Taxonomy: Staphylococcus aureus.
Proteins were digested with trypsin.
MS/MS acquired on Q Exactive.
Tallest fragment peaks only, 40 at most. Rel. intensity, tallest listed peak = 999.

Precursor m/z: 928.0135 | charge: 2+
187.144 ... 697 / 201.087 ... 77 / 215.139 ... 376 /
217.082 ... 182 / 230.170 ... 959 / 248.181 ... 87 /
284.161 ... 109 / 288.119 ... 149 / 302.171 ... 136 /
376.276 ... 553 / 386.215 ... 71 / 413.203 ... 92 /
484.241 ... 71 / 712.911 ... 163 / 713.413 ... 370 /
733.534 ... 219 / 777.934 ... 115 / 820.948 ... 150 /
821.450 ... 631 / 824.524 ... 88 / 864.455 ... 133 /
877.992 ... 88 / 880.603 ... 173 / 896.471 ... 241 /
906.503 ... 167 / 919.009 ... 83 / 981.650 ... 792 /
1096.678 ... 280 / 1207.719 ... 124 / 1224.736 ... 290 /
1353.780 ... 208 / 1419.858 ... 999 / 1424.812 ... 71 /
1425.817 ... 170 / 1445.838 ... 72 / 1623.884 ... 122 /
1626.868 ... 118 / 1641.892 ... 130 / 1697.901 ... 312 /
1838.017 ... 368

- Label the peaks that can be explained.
  187.144: a2 | 201.087: int. EA | 215.139: b2 | 217.082: int. SE | 230.170: tag ion | 284.161: b3-18 | 288.119: int. SEA | 302.171: b3 | 376.276: y1 | 413.203: b4-18 | 484.241: b5-18 | 712.911: y8^2+ | 733.534: y2 | 820.948: y10^2+ | 880.603: y3 | 919.009: precursor-18^2+ | 981.650: y4 | 1096.678: y5 | 1207.719: y6-17 | 1224.736: y6 | 1353.780: y7 | 1424.812: y8

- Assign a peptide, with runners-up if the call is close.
  TLSEAEQDTFK[+229.1629]K[+229.1629]
Posterior probability: 0.99

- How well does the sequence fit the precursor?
  We calculate m/z 928.0143, so the error is -0.9 ppm.

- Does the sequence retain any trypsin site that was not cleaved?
  Missed cleavage count: 1; located after K11.

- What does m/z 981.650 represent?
  The peak at m/z 981.650 is y4: the last 4 residues (TFKK), charge 1+.